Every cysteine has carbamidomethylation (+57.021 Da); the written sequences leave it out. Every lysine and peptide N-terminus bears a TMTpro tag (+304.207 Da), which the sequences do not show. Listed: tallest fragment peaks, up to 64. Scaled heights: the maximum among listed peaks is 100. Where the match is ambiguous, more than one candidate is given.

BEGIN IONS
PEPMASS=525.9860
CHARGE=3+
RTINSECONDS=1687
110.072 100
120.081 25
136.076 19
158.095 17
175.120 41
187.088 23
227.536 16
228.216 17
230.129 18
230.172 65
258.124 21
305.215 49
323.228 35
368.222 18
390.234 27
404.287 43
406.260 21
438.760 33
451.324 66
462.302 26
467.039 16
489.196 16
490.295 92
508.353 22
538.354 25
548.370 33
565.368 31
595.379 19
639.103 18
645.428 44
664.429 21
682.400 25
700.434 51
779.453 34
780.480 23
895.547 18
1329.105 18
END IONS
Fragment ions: 305.215 is whole tag, 390.234 is y5²⁺, 438.760 is y6²⁺, 451.324 is y1, 462.302 is a3, 490.295 is b3, 538.354 is y2, 595.379 is y3, 682.400 is y4, 700.434 is b5, 779.453 is y5
Rank 1: GGAPLPPSGSK
Match confidence: almost certain, 99%
Modified residues: only the fixed ones
Chemical formula: C58[13C]14H120N14[15N]4O20
Mass error: +5.3 ppm
Explained intensity: 38%
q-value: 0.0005
Species: Mus musculus
Measured neutral mass: 1574.936 Da
Stretches of unproven order: G1-A3, P4-L5

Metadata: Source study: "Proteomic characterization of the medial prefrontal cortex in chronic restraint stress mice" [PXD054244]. Taxon: Mus musculus. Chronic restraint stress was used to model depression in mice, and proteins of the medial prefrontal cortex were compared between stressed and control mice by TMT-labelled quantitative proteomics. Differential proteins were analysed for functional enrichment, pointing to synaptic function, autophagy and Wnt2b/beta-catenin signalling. Conditions of this sample: material: medial prefrontal cortex. The peptides result from digestion with trypsin. Instrument of acquisition: Orbitrap Fusion Lumos.